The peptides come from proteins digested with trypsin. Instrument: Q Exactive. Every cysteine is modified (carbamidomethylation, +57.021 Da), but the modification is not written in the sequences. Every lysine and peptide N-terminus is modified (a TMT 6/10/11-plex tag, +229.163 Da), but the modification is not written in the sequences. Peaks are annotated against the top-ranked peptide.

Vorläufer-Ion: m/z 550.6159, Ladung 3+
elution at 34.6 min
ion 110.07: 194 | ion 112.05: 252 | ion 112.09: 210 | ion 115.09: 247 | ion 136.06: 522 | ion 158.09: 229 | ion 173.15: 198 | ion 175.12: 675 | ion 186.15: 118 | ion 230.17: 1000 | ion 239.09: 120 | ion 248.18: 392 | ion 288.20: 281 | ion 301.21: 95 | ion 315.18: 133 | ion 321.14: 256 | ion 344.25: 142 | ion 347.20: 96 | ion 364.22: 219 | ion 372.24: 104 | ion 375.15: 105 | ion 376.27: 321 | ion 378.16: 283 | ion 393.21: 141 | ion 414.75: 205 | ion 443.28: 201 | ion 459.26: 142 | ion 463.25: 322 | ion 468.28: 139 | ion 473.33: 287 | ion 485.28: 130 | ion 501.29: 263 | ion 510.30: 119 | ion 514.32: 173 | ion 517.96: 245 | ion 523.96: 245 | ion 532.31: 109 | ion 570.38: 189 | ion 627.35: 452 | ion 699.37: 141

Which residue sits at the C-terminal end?
That is arginine (R).

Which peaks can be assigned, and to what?
175.12 y1; 459.26 y5; 627.35 y7; 301.21 b1; 372.24 b2; 443.28 b3; 514.32 b4; 364.22 b6++; 158.09 y1-NH3; 463.25 b8-H3PO4++; 344.25 a2; 517.96 parent-H3PO4+++; 112.09 imm. R-NH3; 230.17 whole tag

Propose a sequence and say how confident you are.
AAAAGRES(+79.97)PAAAAAR (confidence 0.99)

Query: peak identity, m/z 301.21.
It is b1 at m/z 301.21: the first residue (A), charge 1+.

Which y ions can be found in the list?
y1, y5 and y7.